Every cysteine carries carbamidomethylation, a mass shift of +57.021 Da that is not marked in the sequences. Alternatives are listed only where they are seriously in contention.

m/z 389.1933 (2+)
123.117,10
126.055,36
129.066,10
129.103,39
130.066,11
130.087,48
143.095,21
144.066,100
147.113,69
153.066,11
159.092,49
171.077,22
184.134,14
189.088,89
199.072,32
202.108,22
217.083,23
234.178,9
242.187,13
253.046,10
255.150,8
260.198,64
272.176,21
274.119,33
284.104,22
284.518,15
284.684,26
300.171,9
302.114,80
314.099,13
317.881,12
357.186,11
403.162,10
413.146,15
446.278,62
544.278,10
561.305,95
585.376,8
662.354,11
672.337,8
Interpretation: DTDWLK
Certainty: secure
Competing matches: n/a
Precursor mass error: +2.0 ppm
Share of listed intensity explained: 66%
From protein: Collectin-12 (COLEC12, Q5KU26)
Location: 254-259
Taxon: Homo sapiens
Neutral mass: 776.372 Da
Peaks accounted for:
561.305,y4
189.088,a2
302.114,internal DW
147.113,y1
260.198,y2
446.278,y3
159.092,imm. W
130.087,y1-17
129.103,y1-18
274.119,internal DW-28
199.072,b2-18
217.083,b2
272.176,internal WL-28
242.187,y2-18
314.099,b3-18
662.354,y5
544.278,y4-17
403.162,internal TDW
300.171,internal WL

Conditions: Organism: Homo sapiens. Digestion enzyme: trypsin. Fragmentation: HCD.